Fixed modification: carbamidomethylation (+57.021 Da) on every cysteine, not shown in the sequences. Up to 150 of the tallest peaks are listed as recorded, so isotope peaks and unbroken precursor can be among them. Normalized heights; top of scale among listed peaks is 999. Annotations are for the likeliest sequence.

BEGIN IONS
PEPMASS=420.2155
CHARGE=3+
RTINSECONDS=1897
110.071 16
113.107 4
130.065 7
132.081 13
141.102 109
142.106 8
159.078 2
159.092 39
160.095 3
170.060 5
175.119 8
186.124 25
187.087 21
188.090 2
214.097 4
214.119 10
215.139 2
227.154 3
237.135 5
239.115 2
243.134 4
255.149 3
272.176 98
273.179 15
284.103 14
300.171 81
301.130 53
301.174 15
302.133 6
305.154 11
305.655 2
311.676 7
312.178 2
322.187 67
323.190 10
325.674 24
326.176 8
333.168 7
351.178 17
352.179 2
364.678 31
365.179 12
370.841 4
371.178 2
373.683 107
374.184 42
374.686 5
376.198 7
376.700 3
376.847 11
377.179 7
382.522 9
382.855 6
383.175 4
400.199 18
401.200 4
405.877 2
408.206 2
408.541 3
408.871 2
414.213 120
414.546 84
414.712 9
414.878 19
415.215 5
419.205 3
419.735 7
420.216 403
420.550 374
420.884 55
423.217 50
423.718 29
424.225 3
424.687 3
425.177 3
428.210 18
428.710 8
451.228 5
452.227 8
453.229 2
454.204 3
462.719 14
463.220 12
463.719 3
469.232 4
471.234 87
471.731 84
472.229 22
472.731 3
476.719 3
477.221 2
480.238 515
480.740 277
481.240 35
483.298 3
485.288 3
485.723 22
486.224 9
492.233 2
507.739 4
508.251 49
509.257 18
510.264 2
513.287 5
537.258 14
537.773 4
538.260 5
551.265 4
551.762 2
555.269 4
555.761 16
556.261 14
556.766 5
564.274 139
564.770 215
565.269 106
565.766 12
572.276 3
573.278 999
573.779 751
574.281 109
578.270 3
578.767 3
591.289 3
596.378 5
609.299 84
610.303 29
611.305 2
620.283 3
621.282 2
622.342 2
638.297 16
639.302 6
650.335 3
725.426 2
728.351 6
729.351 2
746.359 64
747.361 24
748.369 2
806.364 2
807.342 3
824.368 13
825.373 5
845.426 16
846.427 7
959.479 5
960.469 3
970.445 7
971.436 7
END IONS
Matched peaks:
m/z 110.071: imm. H
m/z 159.078: internal TG
m/z 159.092: imm. W
m/z 160.095: imm. W iso1
m/z 175.119: y1
m/z 186.124: internal NV-CO
m/z 214.119: internal NV
m/z 237.135: internal VH
m/z 239.115: internal HT
m/z 272.176: a2
m/z 273.179: a2 iso1
m/z 300.171: b2
m/z 301.130: internal WN
m/z 301.174: b2 iso1
m/z 302.133: internal WN iso1
m/z 305.154: y5^2+
m/z 305.655: y5^2+ iso1
m/z 322.187: y2
m/z 323.190: y2 iso1
m/z 325.674: b5^2+
m/z 326.176: b5^2+ iso1
m/z 351.178: internal NVH
m/z 352.179: internal NVH iso1
m/z 364.678: y6-H2O^2+
m/z 365.179: y6-H2O^2+ iso1
m/z 373.683: y6^2+
m/z 374.184: y6^2+ iso1
m/z 374.686: y6^2+ iso2
m/z 376.198: b6^2+
m/z 376.700: b6^2+ iso1
m/z 382.522: y9^3+
m/z 382.855: y9^3+ iso1
m/z 400.199: internal WNV
m/z 401.200: internal WNV iso1
m/z 414.213: b3
m/z 420.216: precursor^3+
m/z 420.550: precursor^3+ iso1
m/z 420.884: precursor^3+ iso2
m/z 423.217: y7^2+
m/z 423.718: y7^2+ iso1
m/z 425.177: internal HTGE
m/z 451.228: y3
m/z 452.227: internal NVHT
m/z 453.229: internal NVHT iso1
m/z 469.232: b8^2+
m/z 471.234: y8-H2O^2+
m/z 471.731: y8-H2O^2+ iso1
m/z 472.229: y8-H2O^2+ iso2
m/z 472.731: y8-H2O^2+ iso3
m/z 480.238: y8^2+
m/z 480.740: y8^2+ iso1
m/z 481.240: y8^2+ iso2
m/z 485.288: a4
m/z 508.251: y4
m/z 509.257: y4 iso1
m/z 510.264: y4 iso2
m/z 513.287: b4
m/z 537.258: internal WNVH
m/z 538.260: internal WNVH iso1
m/z 564.274: y9-H2O^2+
m/z 564.770: y9-NH3^2+
m/z 565.269: y9-NH3^2+ iso1
m/z 565.766: y9-NH3^2+ iso2
m/z 573.278: y9^2+
m/z 573.779: y9^2+ iso1
m/z 574.281: y9^2+ iso2
m/z 591.289: y5-H2O
m/z 609.299: y5
m/z 610.303: y5 iso1
m/z 611.305: y5 iso2
m/z 622.342: a5
m/z 650.335: b5
m/z 728.351: y6-H2O
m/z 729.351: y6-H2O iso1
m/z 746.359: y6
m/z 747.361: y6 iso1
m/z 748.369: y6 iso2
m/z 845.426: y7
m/z 846.427: y7 iso1
m/z 959.479: y8
Candidate sequences:
  IWNVHTGEFR (prob. 0.99)
Modifications: none; Mass error: -0.6 ppm; Bond coverage: 9 of 9

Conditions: The sample: run type: standard. Peptide fragmentation: HCD. Material: synthetic peptides.